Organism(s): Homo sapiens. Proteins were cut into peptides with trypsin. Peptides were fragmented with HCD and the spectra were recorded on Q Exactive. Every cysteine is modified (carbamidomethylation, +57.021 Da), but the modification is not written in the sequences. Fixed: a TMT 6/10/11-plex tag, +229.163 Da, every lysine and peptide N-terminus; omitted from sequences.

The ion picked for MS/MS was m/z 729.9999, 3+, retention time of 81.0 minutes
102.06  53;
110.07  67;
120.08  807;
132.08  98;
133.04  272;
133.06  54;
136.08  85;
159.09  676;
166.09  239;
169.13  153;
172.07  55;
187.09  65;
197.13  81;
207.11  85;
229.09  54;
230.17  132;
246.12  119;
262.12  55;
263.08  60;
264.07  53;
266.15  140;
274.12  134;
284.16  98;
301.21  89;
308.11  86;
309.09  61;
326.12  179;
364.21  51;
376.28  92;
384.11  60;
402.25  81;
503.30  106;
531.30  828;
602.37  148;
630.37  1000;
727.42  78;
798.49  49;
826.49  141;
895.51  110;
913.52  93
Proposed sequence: ATEVPVSWESFNNGDCF [99%]
Formula: C94[13C]4H139N22[15N]O32S
Calculated mass: 2186.9782 Da
Precursor error: -0.1 ppm
Cleavages seen: 9 of 16
Observed mass: 2186.978 Da
Peptide ends: one end was not made by the enzyme
Peak assignments:
102.06  53 (imm E);
110.07  67 (unknown);
120.08  807 (imm F);
132.08  98 (unknown);
133.04  272 (imm C(cam));
133.06  54 (unknown);
136.08  85 (unknown);
159.09  676 (imm W);
166.09  239 (y1+);
169.13  153 (int VP-CO);
172.07  55 (int NG);
187.09  65 (unknown);
197.13  81 (int VP);
207.11  85 (unknown);
229.09  54 (int NN);
230.17  132 (whole tag);
246.12  119 (int SW-CO);
262.12  55 (int FN);
263.08  60 (unknown);
264.07  53 (unknown);
266.15  140 (int PVS-H2O);
274.12  134 (int SW);
284.16  98 (int PVS);
301.21  89 (b1+);
308.11  86 (y2-H2O+);
309.09  61 (unknown);
326.12  179 (y2+);
364.21  51 (unknown);
376.28  92 (unknown);
384.11  60 (unknown);
402.25  81 (b2+);
503.30  106 (a3+);
531.30  828 (b3+);
602.37  148 (a4+);
630.37  1000 (b4+);
727.42  78 (b5+);
798.49  49 (a6+);
826.49  141 (b6+);
895.51  110 (b7-H2O+);
913.52  93 (b7+)